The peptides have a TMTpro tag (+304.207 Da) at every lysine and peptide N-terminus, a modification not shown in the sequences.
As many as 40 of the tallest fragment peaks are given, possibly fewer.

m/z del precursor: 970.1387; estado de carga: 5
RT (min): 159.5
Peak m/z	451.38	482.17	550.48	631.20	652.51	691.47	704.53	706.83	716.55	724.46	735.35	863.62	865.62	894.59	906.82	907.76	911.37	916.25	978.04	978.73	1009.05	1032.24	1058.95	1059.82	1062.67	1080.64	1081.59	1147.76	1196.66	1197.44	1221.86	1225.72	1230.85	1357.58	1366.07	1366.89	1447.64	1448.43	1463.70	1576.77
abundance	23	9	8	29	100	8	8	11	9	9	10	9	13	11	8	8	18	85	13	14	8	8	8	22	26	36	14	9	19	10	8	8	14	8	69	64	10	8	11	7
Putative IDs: {"LNLAFVANLFNKYPALTKPENQDIDWTLLEGETR": 0.60, "another sequence or form": 0.40}
Measured neutral mass: 4845.657 Da
Fragment ions: b(6)^2+ = 482.17 | b(9)^2+ = 631.20 | y(6) = 704.53 | b(4) = 716.55 | y(12)^2+ = 724.46 | b(5) = 863.62 | b(12)^2+ or b(18)^3+ = 978.04 | b(13)^2+ = 1058.95 | b(8) = 1147.76 | y(25)^3+ = 1196.66 | y(21)^2+ = 1366.07 | y(12) or y(22)^2+ = 1447.64

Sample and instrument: The sample comes from Homo sapiens. Sample details: strain: HEK293T; material: cultured cells; extract: AHA-labelled newly synthesized proteins, streptavidin enrichment. Cleavage enzyme: trypsin. Mass spectrometer Orbitrap Fusion Lumos, fragmentation CID. The fragment scans are low resolution (about ±0.5 m/z).